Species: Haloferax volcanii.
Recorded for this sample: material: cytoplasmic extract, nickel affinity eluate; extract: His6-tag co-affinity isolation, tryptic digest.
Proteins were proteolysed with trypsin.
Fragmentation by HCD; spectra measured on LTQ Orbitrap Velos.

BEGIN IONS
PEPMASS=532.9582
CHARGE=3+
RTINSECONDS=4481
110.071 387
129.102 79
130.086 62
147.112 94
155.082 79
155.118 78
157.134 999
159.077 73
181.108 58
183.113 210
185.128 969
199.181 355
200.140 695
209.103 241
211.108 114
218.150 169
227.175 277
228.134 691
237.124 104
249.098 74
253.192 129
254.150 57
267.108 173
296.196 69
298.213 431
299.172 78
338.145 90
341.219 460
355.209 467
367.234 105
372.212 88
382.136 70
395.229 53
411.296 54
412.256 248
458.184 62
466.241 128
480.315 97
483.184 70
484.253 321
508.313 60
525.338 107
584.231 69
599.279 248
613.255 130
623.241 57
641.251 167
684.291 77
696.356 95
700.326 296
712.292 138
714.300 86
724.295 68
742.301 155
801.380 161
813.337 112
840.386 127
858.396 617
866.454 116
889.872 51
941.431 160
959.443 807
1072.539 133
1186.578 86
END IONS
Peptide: LALLNITGTTDEHAK [99%]
Mods: none; Chemical formula: C69H117N19O24; Mass error: +0.6 ppm; Matched intensity: 79%; Cleavages seen: 13 of 14; Precursor neutral mass: 1595.853 Da; Order not fixed by the main ion series: L1-A2
Fragment ions:
110.07 immonium H
129.10 y1-H2O
130.09 y1-NH3
147.11 y1
157.13 a2
159.08 int(TG)
181.11 int(HA-CO)
185.13 b2
199.18 int(LL-CO)
200.14 y2-H2O
209.10 int(HA)
218.15 y2
227.18 int(LL)
228.13 int(LN)
249.10 int(EH-H2O)
267.11 int(EH)
298.21 b3
338.15 int(EHA)
341.22 int(LLN)
355.21 y3
382.14 int(DEH)
411.30 b4
412.26 int(ALLN)
466.24 y4-H2O
483.18 int(TDEH)
484.25 y4
508.31 b5-NH3
525.34 b5
599.28 y5
700.33 y6
801.38 y7
840.39 y8-H2O
858.40 y8
941.43 y9-H2O
959.44 y9
1186.58 y11